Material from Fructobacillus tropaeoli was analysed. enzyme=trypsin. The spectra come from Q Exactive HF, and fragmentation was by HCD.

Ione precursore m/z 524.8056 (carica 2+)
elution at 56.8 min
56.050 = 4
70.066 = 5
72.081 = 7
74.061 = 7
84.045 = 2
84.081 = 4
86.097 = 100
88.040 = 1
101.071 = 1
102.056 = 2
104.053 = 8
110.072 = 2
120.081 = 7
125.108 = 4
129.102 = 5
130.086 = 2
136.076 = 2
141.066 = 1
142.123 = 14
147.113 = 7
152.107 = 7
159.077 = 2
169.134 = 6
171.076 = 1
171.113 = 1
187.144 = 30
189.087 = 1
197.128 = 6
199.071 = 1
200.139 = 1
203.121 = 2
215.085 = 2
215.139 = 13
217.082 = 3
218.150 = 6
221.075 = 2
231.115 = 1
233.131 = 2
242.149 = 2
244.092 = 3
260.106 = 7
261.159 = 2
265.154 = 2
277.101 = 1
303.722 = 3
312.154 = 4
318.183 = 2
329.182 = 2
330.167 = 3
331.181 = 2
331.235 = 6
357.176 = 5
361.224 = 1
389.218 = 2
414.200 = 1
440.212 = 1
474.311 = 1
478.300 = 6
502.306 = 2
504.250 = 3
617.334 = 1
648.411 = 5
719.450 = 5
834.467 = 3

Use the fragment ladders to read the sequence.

Precursor at m/z 524.8056 and 2+, hence neutral mass 1047.597 Da.

The y-ion series, read from the C-terminus, with a start of 19.018 (water plus a proton):
y1 147.113: +128.095 = K
y2 218.150: +71.037 = A
y3 331.235: +113.085 = L/I
y4 478.300: +147.065 = F
y6 648.411: +170.111 = a gap consistent with A + V, or G + L/I
y7 719.450: +71.039 = A
y8 834.467: +115.017 = D
Between the last y ion and the whole peptide (MH+): 214.14 = a gap consistent with L/I + T

Reading from the N-terminal end, the b series starts at a proton (1.007):
b2 215.139: +214.132 = a gap consistent with L/I + T
b3 330.167: +115.028 = D

Sequence with mass gaps: [214.132 Da]DA[170.111 Da]FLAK. L stands for leucine or isoleucine, which have the same mass.

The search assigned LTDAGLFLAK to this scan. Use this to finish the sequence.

LT accounts for the 214.132 gap (calc. 214.132).
GL accounts for the 170.111 gap (calc. 170.106).
The peptide's calculated mass is 1047.596 Da.

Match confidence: 99%
Peaks accounted for: 147.11 = y1 +K | 218.15 = y2 +A | 331.24 = y3 +L | 478.30 = y4 +F | 648.41 = y6 +GL | 719.45 = y7 +A | 834.47 = y8 +D | 215.14 = b2 +LT | 330.17 = b3 +D | 129.10 = y1-H2O | 130.09 = y1-NH3 | 200.14 = y2-H2O | 197.13 = b2-H2O | 312.15 = b3-H2O | 440.21 = b5-H2O | 187.14 = a2 | 171.11 = GL internal | 189.09 = TD-CO internal | 199.07 = TD-H2O internal | 217.08 = TD internal | 242.15 = AGL internal | 244.09 = DAG internal | 261.16 = LF internal | 318.18 = GLF internal | 357.18 = DAGL internal | 389.22 = AGLF internal | 74.06 = Imm-T | 84.08 = Imm-K-NH3 | 86.10 = Imm-L/I | 88.04 = Imm-D | 120.08 = Imm-F